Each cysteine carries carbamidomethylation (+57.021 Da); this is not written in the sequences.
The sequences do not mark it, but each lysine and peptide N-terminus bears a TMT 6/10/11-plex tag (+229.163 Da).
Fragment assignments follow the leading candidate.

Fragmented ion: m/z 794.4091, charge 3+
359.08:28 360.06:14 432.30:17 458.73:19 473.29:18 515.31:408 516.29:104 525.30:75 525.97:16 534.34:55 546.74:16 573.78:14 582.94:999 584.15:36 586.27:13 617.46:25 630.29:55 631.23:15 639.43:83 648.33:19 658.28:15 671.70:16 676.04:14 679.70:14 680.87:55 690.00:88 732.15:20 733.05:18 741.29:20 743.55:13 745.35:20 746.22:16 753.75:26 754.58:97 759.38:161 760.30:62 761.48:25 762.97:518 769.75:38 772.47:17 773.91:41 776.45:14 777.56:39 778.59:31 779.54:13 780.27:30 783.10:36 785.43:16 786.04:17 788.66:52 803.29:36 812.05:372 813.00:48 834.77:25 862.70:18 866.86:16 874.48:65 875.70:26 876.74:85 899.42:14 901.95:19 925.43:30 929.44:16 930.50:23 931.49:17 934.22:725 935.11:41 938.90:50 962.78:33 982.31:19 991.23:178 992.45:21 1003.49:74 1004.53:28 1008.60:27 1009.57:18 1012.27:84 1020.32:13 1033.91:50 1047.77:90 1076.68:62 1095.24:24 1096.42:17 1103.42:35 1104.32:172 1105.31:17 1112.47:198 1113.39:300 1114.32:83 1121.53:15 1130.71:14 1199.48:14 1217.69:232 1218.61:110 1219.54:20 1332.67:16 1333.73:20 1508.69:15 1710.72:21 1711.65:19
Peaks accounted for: 515.31 [y5], 630.29 [y6 +D], 759.38 [y7 +E], 874.48 [y8 +D], 1003.49 [y9 +E], 1217.69 [y11 +LT], 1332.67 [y12 +D], 1012.27 [y16++], 359.08 [b1 +E], 525.30 [b5++], 582.94 [b6++ +D], 639.43 [b7++ +L], 690.00 [b8++ +T], 754.58 [b9++ +E], 812.05 [b10++ +D], 876.74 [b11++ +E], 934.22 [b12++ +D], 991.23 [b14++ +GG], 1047.77 [b15++ +I], 1104.32 [b16++ +I], 680.87 [b8-H2O++], 1095.24 [b16-H2O++], 516.29 [y5 isotope], 631.23 [y6 isotope], 760.30 [y7 isotope], 1004.53 [y9 isotope], 1218.61 [y11 isotope]
Sequences that fit:
- EFKGEDLTEDEDGGIIR (firm)
Elemental formula: C97[13C]8H167N23[15N]2O37
Monoisotopic mass: 2380.2164 Da
Intensity explained: 62%
Bond coverage: 12 of 16
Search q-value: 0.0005
Protein: Peptidyl-prolyl cis-trans isomerase FKBP4 (Fkbp4, Q9QVC8)
Protein positions: 136-152
Neutral mass: 2380.205 Da
Specificity: one end was not made by the enzyme

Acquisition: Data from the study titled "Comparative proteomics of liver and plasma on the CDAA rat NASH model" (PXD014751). In terms of species, the sample is from Rattus norvegicus. The sample: strain: Han Wistar (RjHan:WI); time: 12 weeks on diet; diet: CDAA and CSAA animals mixed in one TMT plex. Enzyme used for proteolysis: trypsin. Spectra were recorded on Orbitrap Fusion Lumos using CID fragmentation. MS2 resolution: low (0.5 m/z tolerance).